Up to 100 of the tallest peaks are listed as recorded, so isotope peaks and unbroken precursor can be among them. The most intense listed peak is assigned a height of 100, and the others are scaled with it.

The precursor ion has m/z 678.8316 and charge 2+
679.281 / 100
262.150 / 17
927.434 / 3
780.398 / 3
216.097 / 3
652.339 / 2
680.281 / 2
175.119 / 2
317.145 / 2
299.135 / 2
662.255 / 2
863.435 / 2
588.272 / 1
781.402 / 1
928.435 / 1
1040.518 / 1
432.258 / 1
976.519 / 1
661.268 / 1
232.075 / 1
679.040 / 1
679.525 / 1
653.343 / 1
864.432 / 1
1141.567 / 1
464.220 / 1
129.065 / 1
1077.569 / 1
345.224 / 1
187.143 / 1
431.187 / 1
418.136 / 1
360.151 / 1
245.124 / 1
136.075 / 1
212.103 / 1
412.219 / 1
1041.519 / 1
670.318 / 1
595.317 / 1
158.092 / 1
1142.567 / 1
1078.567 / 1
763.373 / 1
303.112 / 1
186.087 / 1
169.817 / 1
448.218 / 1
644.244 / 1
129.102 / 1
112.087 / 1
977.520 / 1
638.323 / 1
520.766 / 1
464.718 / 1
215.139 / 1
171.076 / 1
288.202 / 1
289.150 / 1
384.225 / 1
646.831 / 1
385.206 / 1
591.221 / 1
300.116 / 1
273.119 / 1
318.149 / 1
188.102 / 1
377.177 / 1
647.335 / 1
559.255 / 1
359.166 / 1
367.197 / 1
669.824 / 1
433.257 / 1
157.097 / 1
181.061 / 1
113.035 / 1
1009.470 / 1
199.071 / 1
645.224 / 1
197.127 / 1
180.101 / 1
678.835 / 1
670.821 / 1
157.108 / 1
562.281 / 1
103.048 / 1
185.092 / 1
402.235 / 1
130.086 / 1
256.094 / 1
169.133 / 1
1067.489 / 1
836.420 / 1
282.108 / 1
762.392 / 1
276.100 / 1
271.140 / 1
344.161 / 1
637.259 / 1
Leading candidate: TNTLM[Oxidation]QGYSGIR
Confidence in the match: 99%
Modifications: oxidation on M5
Chemical formula: C56H93N17O20S
Theoretical neutral mass: 1355.6503 Da
Precursor mass error: -1.3 ppm
Intensity explained: 22%
Bonds covered: 10 of 11
Precursor neutral mass: 1355.649 Da
Stretches of unproven order: T1-N2
Ion assignments:
  927.43 y8+
  780.40 y7+
  216.10 b2+
  652.34 y6+
  175.12 y1+
  317.15 b3+
  299.14 b3-H2O+
  863.44 y8-CH4SO+
  781.40 y7+ iso1
  928.44 y8+ iso1
  1040.52 y9+
  432.26 y4+
  976.52 y9-CH4SO+
  653.34 y6+ iso1
  864.43 y8-CH4SO+ iso1
  1141.57 y10+
  464.22 y8++
  1077.57 y10-CH4SO+
  345.22 y3+
  187.14 internal TL-CO
  136.08 immonium Y
  412.22 b4-H2O+
  1041.52 y9+ iso1
  670.32 precursor-NH3++
  595.32 y5+
  158.09 y1-NH3+
  1142.57 y10+ iso1
  1078.57 y10-CH4SO+ iso1
  763.37 y7-NH3+
  186.09 internal QG
  112.09 immonium R-NH3
  977.52 y9-CH4SO+ iso1
  520.77 y9++
  464.72 y8++ iso1
  215.14 internal TL
  288.20 y2+
  289.15 a3+
  646.83 precursor-CH4SO++
  300.12 b3-NH3+
  318.15 b3+ iso1
  188.10 a2+
  647.34 precursor-CH4SO++ iso1
  559.26 b5-H2O+
  669.82 precursor-H2O++
  433.26 y4+ iso1
  199.07 b2-NH3+
  197.13 internal TL-H2O
  678.84 precursor++
  670.82 precursor-NH3++ iso1
  157.11 y1-H2O+
  562.28 y10-H2O++
  762.39 y7-H2O+
  276.10 internal M[Oxidation]Q

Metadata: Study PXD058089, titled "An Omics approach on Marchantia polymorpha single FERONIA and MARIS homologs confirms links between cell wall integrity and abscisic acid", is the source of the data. The sample originates from Marchantia polymorpha. Sample details: run type: fraction series; material: thallus with rhizoids; pooled conditions: Tak-1, Tak-2, Mpfer-1, Mpmri-1; extract: strong cation exchange fractionation; fraction: SCX fraction 5. Protein digestion was performed with trypsin. For these measurements the instrument was Q Exactive Plus and fragmentation was done by HCD.